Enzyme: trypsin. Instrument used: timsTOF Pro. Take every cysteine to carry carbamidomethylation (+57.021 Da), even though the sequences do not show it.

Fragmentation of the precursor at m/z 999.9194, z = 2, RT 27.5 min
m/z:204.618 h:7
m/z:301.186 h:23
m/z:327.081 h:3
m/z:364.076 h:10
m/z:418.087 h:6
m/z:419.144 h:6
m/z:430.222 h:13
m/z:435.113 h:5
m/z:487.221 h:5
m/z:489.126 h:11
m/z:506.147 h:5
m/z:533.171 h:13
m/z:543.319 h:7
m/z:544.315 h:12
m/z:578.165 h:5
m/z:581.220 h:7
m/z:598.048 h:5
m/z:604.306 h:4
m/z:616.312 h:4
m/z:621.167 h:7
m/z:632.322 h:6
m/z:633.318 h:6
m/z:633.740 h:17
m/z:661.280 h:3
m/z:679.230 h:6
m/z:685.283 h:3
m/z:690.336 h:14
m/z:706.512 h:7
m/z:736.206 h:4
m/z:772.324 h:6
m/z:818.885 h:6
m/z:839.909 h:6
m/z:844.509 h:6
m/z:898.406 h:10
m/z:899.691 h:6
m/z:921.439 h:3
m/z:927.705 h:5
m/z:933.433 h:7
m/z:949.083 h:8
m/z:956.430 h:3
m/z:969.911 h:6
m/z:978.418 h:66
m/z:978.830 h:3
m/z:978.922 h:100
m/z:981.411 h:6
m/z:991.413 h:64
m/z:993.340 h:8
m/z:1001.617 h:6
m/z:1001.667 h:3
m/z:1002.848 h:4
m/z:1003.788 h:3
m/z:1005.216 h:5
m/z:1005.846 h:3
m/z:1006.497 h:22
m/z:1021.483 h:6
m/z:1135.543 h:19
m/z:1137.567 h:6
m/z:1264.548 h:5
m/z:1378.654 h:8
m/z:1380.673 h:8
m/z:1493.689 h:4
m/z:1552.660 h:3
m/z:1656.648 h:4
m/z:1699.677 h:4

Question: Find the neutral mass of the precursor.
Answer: 1997.824 Da, i.e. (m/z − 1.00728) × 2.

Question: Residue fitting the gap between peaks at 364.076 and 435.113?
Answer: The two peaks differ by 71.037; this matches alanine (A), residue mass 71.037.

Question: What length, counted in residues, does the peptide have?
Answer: Number of residues: 17.

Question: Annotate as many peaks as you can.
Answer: 301.186 is y3 +GPK | 430.222 is y4 +E | 543.319 is y5 +L | 1006.497 is y9 | 1135.543 is y10 +E | 632.322 is y11^2 +K | 1378.654 is y12 +D | 1493.689 is y13 +D | 898.406 is y16^2 +CAA | 364.076 is b2 +(carb)-CC | 435.113 is b3 +A | 506.147 is b4 +A | 621.167 is b5 +D | 736.206 is b6 +D | 993.340 is b8 +KE | 679.230 is b11^2 +GCF | 991.413 is p-NH3^2

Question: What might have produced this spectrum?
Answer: (carb)-CCAADDKEGCFVLEGPK (0.90)

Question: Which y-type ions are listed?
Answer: y3, y4, y5, y9, y10, y11, y12, y13 and y16.

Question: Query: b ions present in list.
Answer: b2, b3, b4, b5, b6, b8 and b11.

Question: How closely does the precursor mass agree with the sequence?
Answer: The error is -1.9 ppm, given a calculated m/z of 999.9213.

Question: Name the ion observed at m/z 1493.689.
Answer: m/z 1493.689 represents y13, namely the last 13 residues (DDKEGCFVLEGPK), charge 1+.